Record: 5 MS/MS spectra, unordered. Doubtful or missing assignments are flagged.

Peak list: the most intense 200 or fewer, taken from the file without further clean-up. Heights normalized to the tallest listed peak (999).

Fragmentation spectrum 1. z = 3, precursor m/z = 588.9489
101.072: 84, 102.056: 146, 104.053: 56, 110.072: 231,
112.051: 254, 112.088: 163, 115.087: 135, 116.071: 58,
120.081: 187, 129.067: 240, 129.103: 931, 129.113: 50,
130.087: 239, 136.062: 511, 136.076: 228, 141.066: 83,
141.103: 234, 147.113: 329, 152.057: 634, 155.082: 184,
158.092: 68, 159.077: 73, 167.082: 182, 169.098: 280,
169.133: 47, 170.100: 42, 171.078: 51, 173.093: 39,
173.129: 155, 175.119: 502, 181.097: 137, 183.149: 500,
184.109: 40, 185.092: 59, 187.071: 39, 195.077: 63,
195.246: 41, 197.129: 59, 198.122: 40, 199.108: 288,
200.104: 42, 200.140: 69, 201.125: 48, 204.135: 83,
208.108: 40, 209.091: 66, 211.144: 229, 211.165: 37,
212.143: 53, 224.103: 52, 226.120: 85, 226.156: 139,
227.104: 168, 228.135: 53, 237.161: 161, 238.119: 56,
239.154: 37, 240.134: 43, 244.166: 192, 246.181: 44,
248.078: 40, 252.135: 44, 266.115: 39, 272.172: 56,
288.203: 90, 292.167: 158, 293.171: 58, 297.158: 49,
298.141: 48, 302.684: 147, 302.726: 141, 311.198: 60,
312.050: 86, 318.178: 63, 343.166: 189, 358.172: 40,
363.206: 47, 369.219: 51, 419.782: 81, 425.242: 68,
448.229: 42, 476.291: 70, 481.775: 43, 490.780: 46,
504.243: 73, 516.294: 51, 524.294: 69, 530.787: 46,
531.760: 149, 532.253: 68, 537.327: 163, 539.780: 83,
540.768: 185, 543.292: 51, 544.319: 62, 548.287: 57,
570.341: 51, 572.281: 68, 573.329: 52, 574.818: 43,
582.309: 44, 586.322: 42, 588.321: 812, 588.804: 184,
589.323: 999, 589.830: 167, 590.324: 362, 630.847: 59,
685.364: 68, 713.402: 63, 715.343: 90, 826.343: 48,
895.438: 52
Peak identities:
147.113 y1 +K
204.135 y2 +G
318.178 y3 +N
504.243 y5 +GE
715.343 y7 +PN
358.172 y7++
129.067 b2 +AG
200.104 b3 +A
297.158 b4 +P
129.103 y1-H2O
130.087 y1-NH3
895.438 y9-H3PO4
582.309 b12-H3PO4++
101.072 a2
102.056 immonium E
136.076 immonium Y
Peptide call: AGAPLYKAPT(+79.97)PNGENGK
Confidence: medium, 80%
Next best: AGAPLY(+79.97)KAPTPNGENGK (very low, 10%)
The site of the modification is ambiguous.

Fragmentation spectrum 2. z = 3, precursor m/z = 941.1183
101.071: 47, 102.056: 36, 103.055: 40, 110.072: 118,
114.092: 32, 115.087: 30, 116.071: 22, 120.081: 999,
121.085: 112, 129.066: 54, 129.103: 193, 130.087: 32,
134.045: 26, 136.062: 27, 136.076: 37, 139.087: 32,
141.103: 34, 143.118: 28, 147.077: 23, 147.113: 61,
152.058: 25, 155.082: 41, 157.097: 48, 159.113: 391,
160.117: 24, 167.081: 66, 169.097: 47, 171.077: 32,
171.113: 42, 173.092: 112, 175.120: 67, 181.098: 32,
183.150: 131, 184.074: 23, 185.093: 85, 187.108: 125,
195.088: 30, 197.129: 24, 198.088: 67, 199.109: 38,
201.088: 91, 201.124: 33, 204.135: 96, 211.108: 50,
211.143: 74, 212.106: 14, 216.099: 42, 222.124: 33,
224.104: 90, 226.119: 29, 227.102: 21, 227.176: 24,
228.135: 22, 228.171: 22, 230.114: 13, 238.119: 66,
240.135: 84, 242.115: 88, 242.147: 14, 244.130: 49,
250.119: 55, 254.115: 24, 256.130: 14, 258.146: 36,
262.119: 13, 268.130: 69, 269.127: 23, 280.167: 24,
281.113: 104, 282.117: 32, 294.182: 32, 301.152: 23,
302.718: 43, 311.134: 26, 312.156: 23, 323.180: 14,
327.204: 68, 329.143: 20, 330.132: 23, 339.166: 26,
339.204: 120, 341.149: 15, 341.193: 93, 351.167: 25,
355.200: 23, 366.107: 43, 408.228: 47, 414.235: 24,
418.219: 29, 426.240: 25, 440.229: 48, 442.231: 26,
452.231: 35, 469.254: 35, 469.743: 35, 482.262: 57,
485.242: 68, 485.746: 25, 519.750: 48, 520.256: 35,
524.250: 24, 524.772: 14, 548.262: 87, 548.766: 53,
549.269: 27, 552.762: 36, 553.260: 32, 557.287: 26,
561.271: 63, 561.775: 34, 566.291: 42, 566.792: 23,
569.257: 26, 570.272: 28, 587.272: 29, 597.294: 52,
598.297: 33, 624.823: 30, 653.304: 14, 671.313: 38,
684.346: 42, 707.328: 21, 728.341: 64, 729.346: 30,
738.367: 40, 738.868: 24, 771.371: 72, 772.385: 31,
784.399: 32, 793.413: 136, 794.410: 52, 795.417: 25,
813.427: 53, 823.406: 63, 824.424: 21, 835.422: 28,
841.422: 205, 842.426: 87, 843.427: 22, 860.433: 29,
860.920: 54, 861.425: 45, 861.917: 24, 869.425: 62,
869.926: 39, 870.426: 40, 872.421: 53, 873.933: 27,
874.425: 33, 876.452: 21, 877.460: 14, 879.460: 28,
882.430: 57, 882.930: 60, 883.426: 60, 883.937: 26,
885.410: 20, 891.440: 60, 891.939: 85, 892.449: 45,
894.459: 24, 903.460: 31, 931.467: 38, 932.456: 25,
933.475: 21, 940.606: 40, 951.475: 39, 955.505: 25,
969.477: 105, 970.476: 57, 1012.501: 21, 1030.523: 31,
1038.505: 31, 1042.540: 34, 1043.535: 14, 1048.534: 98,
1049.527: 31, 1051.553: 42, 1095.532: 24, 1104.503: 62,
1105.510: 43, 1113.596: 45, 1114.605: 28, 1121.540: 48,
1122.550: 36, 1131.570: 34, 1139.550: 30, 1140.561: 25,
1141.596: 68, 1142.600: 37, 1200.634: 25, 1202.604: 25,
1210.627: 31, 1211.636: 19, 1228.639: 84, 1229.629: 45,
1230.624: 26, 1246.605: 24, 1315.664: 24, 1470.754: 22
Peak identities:
147.113 y1 +K
294.182 y2 +F
482.262 y4 +ST
597.294 y5 +D
793.413 y7 +PV
894.459 y8 +T
951.475 y9 +G
1048.534 y10 +P
524.772 y10++
707.328 y13++ +PST(+79.97)
171.113 b2 +LG
524.250 b5 +HSE
671.313 b6 +F
728.341 b7 +G
841.422 b8 +L
469.743 b9++ +P
1051.553 b10 +I
129.103 y1-H2O
130.087 y1-NH3
876.452 y8-H2O
933.475 y9-H2O
1030.523 y10-H2O
1131.570 y11-H3PO4
566.291 y11-H3PO4++
1315.664 y13-H3PO4
1038.505 y20-H2O++
653.304 b6-H2O
823.406 b8-H2O
624.823 b12-H2O++
143.118 a2
813.427 a8
230.114 internal SAA
238.119 internal APS-H2O
240.135 internal AAP
256.130 internal APS
312.156 internal PVD
339.204 internal PIQ
355.200 internal GTPV
366.107 internal PST(+79.97)
101.071 immonium Q
102.056 immonium E
110.072 immonium H
120.081 immonium F
121.085 immonium F M+1
566.792 y11-H3PO4++ M+1
598.297 y5 M+1
729.346 b7 M+1
794.410 y7 M+1
795.417 y7 M+2
842.426 b8 M+1
843.427 b8 M+2
877.460 y8-H2O M+1
Peptide call: LGHSEFGLPIQSAAPST(+79.97)PGTPVDSTFK
Confidence: medium, 70%
Next best: LGHSEFGLPIQS(+79.97)AAPSTPGTPVDSTFK (very low, 15%); LGHSEFGLPIQSAAPS(+79.97)TPGTPVDSTFK (very low, 10%)
The site of the modification is ambiguous.

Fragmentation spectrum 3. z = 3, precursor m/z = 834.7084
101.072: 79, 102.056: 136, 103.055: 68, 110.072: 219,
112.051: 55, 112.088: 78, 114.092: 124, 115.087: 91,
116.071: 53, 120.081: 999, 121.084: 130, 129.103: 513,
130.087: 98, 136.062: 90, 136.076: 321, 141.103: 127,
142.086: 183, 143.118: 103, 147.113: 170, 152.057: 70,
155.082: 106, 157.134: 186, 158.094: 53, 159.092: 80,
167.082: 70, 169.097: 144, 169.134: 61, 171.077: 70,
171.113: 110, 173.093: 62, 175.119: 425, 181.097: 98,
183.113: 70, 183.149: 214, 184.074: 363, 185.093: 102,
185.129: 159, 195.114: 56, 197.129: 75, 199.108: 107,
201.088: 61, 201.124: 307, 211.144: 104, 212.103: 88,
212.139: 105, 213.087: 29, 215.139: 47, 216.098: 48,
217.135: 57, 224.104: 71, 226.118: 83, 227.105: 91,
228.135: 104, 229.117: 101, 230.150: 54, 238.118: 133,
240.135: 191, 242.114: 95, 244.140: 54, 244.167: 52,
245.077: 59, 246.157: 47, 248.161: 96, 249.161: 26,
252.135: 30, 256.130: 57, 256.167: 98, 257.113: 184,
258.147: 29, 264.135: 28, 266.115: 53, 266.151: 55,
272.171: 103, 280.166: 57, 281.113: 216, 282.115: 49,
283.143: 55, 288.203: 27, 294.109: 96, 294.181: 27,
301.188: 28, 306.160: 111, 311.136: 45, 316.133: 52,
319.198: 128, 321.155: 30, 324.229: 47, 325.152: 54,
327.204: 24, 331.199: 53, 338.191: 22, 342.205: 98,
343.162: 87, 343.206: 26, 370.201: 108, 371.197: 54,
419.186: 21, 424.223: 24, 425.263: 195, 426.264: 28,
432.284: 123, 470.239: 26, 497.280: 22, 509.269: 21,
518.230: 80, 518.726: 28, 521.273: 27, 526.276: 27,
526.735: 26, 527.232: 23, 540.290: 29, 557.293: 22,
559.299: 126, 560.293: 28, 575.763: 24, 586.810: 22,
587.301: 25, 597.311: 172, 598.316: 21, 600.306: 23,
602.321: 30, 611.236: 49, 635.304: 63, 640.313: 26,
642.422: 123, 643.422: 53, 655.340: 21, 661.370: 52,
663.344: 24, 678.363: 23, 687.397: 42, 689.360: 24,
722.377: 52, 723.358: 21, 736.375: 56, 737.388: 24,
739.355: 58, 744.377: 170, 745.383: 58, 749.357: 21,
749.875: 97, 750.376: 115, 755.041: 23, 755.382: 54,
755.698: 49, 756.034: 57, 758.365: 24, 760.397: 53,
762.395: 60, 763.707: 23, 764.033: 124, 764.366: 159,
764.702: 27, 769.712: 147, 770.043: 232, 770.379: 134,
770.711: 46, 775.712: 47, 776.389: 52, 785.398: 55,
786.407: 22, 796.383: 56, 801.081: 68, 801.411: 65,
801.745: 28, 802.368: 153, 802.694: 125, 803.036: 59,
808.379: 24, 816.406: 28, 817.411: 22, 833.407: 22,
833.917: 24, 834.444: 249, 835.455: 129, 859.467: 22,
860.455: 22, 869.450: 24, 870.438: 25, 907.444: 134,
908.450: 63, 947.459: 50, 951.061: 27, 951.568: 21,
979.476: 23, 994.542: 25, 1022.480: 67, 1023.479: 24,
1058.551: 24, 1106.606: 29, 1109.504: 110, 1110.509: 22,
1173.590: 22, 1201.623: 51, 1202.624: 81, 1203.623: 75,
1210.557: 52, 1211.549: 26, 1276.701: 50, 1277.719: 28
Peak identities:
175.119 y1 +R
288.203 y2 +I
425.263 y3 +H
540.290 y4 +D
597.311 y5 +G
744.377 y6 +F
907.444 y7 +Y
1022.480 y8 +D
1109.504 y9 +S
1210.557 y10 +T
242.114 b3 +SGP
158.094 y1-NH3
224.104 b3-H2O
424.223 b5-H3PO4
521.273 b6-H3PO4
238.118 internal GPT-H2O
240.135 internal LSG-H2O
256.130 internal GPT
258.147 internal LSG
316.133 internal PAM(+15.99)
343.162 internal SGPT
110.072 immonium H
112.088 immonium R-NH3
120.081 immonium F
136.076 immonium Y
121.084 immonium F M+1
426.264 y3 M+1
598.316 y5 M+1
745.383 y6 M+1
908.450 y7 M+1
1023.479 y8 M+1
1110.509 y9 M+1
Peptide call: SGPLS(+79.97)PAM(+15.99)LSGPTTSDYFGDHIR
Confidence: low, 50%
Next best: SGPLSPAM(+15.99)LS(+79.97)GPTTSDYFGDHIR (very low, 15%); SGPLSPAM(+15.99)LSGPTT(+79.97)SDYFGDHIR (very low, 10%); SGPLSPAM(+15.99)LSGPT(+79.97)TSDYFGDHIR (very low, 10%); other (very low, 15%)
The site of the modification is ambiguous.

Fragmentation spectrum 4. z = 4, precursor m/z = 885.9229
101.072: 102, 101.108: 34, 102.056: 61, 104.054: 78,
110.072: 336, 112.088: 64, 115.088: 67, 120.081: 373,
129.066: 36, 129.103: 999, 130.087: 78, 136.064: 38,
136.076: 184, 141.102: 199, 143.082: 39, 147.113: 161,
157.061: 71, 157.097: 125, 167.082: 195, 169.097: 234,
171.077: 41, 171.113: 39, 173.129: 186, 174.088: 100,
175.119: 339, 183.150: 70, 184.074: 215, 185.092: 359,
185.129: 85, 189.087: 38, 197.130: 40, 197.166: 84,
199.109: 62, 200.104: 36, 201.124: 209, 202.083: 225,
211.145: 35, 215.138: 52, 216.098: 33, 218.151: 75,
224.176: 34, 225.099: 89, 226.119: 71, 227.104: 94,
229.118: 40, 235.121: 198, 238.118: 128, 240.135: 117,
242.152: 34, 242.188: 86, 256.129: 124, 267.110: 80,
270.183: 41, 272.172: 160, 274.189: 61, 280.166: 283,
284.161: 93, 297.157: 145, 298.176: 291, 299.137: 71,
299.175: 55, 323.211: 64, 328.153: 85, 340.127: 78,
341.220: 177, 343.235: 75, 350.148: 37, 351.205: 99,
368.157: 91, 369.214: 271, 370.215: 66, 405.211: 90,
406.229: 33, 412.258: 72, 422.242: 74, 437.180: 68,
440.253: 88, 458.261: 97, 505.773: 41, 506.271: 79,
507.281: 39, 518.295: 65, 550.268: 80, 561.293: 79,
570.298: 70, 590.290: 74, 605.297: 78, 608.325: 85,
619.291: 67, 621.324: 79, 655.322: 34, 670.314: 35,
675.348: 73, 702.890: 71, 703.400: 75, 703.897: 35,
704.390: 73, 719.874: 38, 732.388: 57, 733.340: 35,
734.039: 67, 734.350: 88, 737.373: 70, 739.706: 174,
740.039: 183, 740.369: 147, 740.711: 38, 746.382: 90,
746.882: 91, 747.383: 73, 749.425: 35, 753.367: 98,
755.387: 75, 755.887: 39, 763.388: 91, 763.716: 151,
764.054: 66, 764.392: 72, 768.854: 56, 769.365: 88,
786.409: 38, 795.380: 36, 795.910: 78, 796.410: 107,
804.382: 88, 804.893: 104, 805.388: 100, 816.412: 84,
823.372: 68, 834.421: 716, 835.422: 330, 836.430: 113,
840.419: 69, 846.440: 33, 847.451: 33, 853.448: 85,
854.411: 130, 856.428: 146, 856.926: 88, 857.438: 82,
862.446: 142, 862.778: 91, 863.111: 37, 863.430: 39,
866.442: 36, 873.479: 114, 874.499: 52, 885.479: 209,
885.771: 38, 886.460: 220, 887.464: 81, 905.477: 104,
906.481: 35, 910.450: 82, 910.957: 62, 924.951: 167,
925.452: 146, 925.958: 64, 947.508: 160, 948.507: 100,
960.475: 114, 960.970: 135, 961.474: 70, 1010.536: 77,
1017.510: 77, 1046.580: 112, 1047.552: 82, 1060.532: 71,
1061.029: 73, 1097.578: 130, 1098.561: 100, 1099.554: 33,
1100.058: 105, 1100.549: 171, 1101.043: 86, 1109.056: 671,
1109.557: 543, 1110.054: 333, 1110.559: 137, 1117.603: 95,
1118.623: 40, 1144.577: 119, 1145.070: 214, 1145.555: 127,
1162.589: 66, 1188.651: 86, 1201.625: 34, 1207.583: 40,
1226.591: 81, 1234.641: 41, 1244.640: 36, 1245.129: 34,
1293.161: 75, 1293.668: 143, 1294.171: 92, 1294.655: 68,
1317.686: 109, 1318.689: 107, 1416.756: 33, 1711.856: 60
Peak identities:
175.119 y1 +R
405.211 y3 +TE
518.295 y4 +L
873.479 y7 +NQL
1010.536 y8 +H
505.773 y8++
1097.578 y9 +S
1234.641 y10 +H
1711.856 y15
856.428 y15++
924.951 y16++ +H
960.475 y17++ +A
1060.532 y19++ +SI
1109.056 y20++ +P
739.706 y20+++
1144.577 y21++ +A
763.388 y21+++
1244.640 y23++ +SI
1293.161 y24++ +P
862.446 y24+++
202.083 b2 +NS
753.367 y13-H2O++
804.382 y14-NH3++
1100.058 y20-H2O++
1100.549 y20-NH3++
184.074 b2-H2O
1226.591 b13-H3PO4
866.442 b18-H3PO4++
174.088 a2
238.118 internal APS-H2O
256.129 internal APS
280.166 internal PSI-H2O
298.176 internal PSI
369.214 internal IAPS
506.271 internal PSIAH
101.072 immonium Q
102.056 immonium E
110.072 immonium H
112.088 immonium R-NH3
370.215 internal IAPS M+1
740.039 y20+++ M+1
740.369 y20+++ M+2
763.716 y21+++ M+1
764.054 y21+++ M+2
764.392 y21+++ M+3
856.926 y15++ M+1
862.778 y24+++ M+1
863.111 y24+++ M+2
925.452 y16++ M+1
925.958 y16++ M+2
960.970 y17++ M+1
961.474 y17++ M+2
1061.029 y19++ M+1
1101.043 y20-NH3++ M+1
1109.557 y20++ M+1
1110.054 y20++ M+2
1110.559 y20++ M+3
1145.070 y21++ M+1
1293.668 y24++ M+1
1294.171 y24++ M+2
Peptide call: NSSSQTS(+79.97)IAPSIAPSIAHSTTTSHSHNQLLTER
Confidence: very low, 25%
Next best: NSSS(+79.97)QTSIAPSIAPSIAHSTTTSHSHNQLLTER (very low, 25%); NSS(+79.97)SQTSIAPSIAPSIAHSTTTSHSHNQLLTER (very low, 20%); NSSSQT(+79.97)SIAPSIAPSIAHSTTTSHSHNQLLTER (very low, 15%); other (very low, 15%)
The site of the modification is ambiguous.

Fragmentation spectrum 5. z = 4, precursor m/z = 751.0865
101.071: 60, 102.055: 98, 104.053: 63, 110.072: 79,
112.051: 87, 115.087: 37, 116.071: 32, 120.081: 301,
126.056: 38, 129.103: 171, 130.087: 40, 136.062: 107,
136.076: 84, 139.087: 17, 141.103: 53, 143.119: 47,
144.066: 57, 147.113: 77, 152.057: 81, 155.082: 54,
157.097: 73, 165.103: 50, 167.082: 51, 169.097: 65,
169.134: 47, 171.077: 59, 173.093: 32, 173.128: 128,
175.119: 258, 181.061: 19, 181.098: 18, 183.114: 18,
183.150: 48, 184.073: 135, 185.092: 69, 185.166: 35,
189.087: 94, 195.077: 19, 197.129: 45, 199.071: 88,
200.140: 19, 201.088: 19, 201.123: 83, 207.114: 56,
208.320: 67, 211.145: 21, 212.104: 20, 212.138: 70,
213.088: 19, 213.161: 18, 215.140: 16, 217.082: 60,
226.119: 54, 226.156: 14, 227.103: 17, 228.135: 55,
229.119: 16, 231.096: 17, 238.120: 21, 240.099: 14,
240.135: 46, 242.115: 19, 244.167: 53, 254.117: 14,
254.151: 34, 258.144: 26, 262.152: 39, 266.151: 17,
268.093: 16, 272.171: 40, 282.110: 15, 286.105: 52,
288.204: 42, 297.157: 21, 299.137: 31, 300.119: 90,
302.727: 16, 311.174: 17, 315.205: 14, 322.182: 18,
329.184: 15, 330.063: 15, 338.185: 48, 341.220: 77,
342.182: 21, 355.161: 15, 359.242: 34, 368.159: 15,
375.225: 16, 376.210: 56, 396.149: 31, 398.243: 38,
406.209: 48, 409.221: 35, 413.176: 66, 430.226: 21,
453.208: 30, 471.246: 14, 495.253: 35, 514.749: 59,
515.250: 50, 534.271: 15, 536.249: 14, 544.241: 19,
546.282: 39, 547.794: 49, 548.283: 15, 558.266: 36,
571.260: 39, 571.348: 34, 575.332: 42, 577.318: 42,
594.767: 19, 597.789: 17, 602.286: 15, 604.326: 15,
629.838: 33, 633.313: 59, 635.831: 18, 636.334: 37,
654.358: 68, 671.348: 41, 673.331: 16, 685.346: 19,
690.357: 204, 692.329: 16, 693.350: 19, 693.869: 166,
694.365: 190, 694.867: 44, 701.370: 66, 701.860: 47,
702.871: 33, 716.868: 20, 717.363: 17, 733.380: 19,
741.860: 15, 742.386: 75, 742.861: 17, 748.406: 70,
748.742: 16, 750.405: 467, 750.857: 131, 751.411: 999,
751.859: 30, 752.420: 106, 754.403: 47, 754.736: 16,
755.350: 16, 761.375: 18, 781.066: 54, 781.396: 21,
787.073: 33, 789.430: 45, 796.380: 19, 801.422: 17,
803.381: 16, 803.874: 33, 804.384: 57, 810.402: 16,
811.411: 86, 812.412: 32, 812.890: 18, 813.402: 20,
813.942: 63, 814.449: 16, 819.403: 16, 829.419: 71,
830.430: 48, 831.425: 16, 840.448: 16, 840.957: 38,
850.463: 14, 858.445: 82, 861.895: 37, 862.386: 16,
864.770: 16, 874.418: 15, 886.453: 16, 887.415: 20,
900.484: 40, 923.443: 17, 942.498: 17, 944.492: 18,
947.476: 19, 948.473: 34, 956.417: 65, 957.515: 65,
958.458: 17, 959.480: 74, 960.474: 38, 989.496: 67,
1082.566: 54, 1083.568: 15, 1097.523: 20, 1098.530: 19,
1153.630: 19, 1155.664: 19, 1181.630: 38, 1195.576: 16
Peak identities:
175.119 y1 +R
262.152 y2 +S
409.221 y3 +F
546.282 y4 +H
633.313 y5 +S
761.375 y6 +Q
959.480 y8 +PT
558.266 b5
671.348 b6 +L
742.386 b7 +A
829.419 b8 +S
942.498 b9 +I
514.749 y9-H3PO4++
811.411 b8-H2O
406.209 b8-H2O++
1082.566 b11-H3PO4
1181.630 b12-H3PO4
102.055 a1
801.422 a8
299.137 internal PSN
311.174 internal NTL-H2O
329.184 internal NTL
101.071 immonium Q
110.072 immonium H
120.081 immonium F
515.250 y9-H3PO4++ M+1
812.412 b8-H2O M+1
830.430 b8 M+1
1083.568 b11-H3PO4 M+1
Peptide call: ERGNTLASIAS(+79.97)VPSNNPSS(+79.97)PTQSHFSR
Confidence: low, 40%
Next best: ERGNTLAS(+79.97)IASVPSNNPSS(+79.97)PTQSHFSR (very low, 25%); ERGNTLASIASVPSNNPS(+79.97)S(+79.97)PTQSHFSR (very low, 15%); ERGNTLASIASVPS(+79.97)NNPSS(+79.97)PTQSHFSR (very low, 5%); other (very low, 15%)
The site of the modification is ambiguous.

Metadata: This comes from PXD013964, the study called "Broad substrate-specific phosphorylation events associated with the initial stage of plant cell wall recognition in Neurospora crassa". Sample source (organism): Neurospora crassa. Digested with trypsin. Spectrometer: Q Exactive.